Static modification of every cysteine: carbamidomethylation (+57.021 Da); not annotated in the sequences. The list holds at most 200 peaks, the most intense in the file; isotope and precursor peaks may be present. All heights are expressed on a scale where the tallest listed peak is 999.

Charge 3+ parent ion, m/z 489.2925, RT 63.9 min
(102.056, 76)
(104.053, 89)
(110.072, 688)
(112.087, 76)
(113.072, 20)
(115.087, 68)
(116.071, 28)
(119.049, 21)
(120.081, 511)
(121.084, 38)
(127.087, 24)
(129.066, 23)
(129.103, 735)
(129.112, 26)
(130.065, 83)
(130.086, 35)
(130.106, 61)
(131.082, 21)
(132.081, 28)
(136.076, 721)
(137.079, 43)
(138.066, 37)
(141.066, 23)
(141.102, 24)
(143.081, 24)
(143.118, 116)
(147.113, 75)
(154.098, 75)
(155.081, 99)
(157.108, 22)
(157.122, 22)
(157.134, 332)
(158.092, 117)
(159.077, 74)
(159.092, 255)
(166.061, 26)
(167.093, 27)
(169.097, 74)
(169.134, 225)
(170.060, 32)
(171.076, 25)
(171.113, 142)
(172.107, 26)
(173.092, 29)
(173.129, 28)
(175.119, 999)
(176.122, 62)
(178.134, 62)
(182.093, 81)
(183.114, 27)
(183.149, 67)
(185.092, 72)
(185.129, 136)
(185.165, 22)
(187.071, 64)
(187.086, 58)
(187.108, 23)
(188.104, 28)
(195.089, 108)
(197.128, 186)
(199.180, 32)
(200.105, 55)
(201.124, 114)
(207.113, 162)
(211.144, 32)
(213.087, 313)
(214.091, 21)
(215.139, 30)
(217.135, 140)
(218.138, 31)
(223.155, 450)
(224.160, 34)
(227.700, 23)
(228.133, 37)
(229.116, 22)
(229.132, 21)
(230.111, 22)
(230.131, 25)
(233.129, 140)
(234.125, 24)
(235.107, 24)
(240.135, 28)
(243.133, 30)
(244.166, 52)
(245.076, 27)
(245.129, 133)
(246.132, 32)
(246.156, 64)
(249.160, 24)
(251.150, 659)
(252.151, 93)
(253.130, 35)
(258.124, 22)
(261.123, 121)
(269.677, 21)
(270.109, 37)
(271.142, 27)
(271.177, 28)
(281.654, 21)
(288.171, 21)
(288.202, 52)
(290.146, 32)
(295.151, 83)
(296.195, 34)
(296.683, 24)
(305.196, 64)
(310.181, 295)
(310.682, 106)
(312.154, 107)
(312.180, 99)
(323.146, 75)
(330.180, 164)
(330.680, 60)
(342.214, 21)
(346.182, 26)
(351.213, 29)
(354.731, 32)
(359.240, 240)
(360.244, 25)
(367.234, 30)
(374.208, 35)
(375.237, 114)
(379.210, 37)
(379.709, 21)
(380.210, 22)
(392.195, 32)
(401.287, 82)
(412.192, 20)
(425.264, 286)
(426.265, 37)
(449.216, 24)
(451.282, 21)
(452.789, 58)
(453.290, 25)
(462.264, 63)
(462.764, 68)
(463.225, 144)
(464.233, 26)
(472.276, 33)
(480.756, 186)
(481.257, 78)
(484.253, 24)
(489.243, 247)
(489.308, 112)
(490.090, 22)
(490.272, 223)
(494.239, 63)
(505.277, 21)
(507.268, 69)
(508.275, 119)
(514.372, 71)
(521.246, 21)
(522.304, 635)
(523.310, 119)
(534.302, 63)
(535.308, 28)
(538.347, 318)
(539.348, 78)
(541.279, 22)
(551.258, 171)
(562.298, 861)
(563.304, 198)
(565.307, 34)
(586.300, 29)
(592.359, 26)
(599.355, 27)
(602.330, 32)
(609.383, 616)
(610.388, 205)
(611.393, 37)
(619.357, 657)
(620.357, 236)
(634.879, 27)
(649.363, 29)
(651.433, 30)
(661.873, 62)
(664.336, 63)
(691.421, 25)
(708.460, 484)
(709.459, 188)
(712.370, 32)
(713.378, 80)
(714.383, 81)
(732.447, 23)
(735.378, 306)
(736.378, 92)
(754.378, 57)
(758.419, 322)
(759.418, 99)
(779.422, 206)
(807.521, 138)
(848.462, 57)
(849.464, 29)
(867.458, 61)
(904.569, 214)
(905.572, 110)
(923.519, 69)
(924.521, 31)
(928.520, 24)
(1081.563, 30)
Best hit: HLPDVPVVAIIHR
Confidence: confident
Mods: none
Monoisotopic mass: 1464.8565 Da
Backbone bonds with an ion: 10 of 12
From protein: Acetyltransferase, GNAT family (MXAN_4010, Q1D583)
Residues: 130-142
Neutral mass: 1464.856 Da
Ions assigned: y1 175.119; y2 312.180; y3 425.264; y4 538.347; y4^2 269.677; y5 609.383; y5^2 305.196; y6 708.460; y6^2 354.731; y7 807.521; y8 904.569; y8^2 452.789; b2 251.150; b4 463.225; b5 562.298; b5^2 281.654; b6^2 330.180; b7 758.419; b9 928.520; y1-H2O 157.108; y1-NH3 158.092; y2-NH3 295.151; y5-NH3 592.359; y5-NH3^2 296.683; y6-NH3 691.421; y11-H2O^2 599.355; a2 223.155; a5 534.302; VPV internal 296.195; PDV internal 312.154; PVVA internal 367.234; PDVPV internal 508.275; imm. H 110.072; imm. R-NH3 112.087; imm. R 129.112; y1+i 176.122; a2+i 224.160; b6^2+i 330.680; y3+i 426.265; y8^2+i 453.290; a5+i 535.308; y4+i 539.348; b5+i 563.304; y5+i 610.388; y5+2i 611.393; y6+i 709.459; b7+i 759.418; y8+i 905.572
Further peaks fit a co-eluting peptide: ALGHQLDLPYLAR (3+, m/z 489.61): b2 185.129; y2 246.156; y3 359.240; b4 379.210; b5 507.268; y4 522.304; y5 619.357; b7 735.378; b8 848.462

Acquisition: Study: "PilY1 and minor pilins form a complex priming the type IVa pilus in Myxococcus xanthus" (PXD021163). The sample originates from Myxococcus xanthus DK 1622. Experimental condition: strain: DK1622 derivative. Protease: trypsin. Instrument of acquisition: Q Exactive.